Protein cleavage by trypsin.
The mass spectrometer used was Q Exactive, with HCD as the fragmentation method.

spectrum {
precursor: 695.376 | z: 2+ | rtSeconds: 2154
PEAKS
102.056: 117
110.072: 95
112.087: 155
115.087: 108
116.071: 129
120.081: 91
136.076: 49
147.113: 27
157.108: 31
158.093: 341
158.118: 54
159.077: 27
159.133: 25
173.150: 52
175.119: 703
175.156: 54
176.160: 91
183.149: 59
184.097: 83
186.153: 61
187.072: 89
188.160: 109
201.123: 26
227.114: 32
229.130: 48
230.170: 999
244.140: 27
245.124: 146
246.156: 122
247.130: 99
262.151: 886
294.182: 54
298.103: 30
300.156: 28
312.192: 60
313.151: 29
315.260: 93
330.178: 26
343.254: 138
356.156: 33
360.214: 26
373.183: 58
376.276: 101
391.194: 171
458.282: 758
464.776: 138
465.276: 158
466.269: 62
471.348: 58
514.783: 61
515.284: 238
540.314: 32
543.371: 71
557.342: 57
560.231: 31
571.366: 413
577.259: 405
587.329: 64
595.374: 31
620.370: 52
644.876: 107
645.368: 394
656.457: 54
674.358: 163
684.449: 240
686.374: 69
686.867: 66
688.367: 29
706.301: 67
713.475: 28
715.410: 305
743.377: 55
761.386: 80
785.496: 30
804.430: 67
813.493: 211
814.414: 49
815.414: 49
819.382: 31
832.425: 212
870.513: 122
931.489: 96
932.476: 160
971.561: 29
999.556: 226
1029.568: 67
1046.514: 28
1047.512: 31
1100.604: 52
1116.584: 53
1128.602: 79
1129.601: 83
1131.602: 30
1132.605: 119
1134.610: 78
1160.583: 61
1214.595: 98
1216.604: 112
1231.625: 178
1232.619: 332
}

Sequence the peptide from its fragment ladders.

The precursor ion (m/z 695.376, charge 2+) has a neutral mass of 1388.737 Da.

y-ion series, C-terminus onward, starting at 19.018 (water plus a proton):
y1 175.119: +156.101 = R
y2 262.151: +87.032 = S
y3 391.194: +129.043 = E
y ion 577.259: +186.065 = perhaps W, or A + D, or E + G (order unknown)
y ion 706.301: +129.042 = E
y ion 819.382: +113.081 = L/I
y ion 932.476: +113.094 = L/I
What remains between the final y ion and the whole peptide (MH+)? 457.27 = perhaps D + L/I, or E + V, or M + P, or N + N, after taking off the terminal +229.16 (order unknown)

b-ion series, N-terminus onward, starting at 1.007 (a proton):
b ion 458.282: +457.275 = perhaps D + L/I, or E + V, or M + P, after taking off the terminal +229.16 (order unknown)
b ion 571.366: +113.084 = L/I
b ion 684.449: +113.083 = L/I
b ion 813.493: +129.044 = E
b ion 870.513: +57.020 = G
b ion 999.556: +129.043 = E
b ion 1128.602: +129.046 = E
MH+ - H2O - last b ion: 243.13 = perhaps R + S (order unknown)

Putting the steps together: [457.275]LLEGEESR. This is not a full sequence. L = Leu or Ile.

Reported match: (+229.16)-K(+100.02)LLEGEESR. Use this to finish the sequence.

The gap of 457.275 is (+229.16)-K(+100.02), calculated 457.274.
Peptide mass: 1388.735 Da (calculated).

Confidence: 90%
Fragment annotation: 230.17: intact tag; 262.15: y2; 458.28: b1; 175.12: y1; 571.37: b2; 577.26: y5; 158.09: y1-17; 684.45: b3; 999.56: b6; 813.49: b4; 391.19: y3; 932.48: y8; 112.09: imm R-17; 245.12: y2-17; 870.51: b5; 102.06: imm E; 187.07: int. EG; 1129.60: b7 iso1; 1128.60: b7; 543.37: a2; 686.37: precursor-18^2; 706.30: y6; 686.87: precursor-17^2; 373.18: y3-18; 656.46: a3; 1100.60: a7; 560.23: y5-17; 157.11: y1-18; 819.38: y7; 785.50: a4; 971.56: a6; 300.16: int. LEG; 159.08: int. EG-28; 244.14: y2-18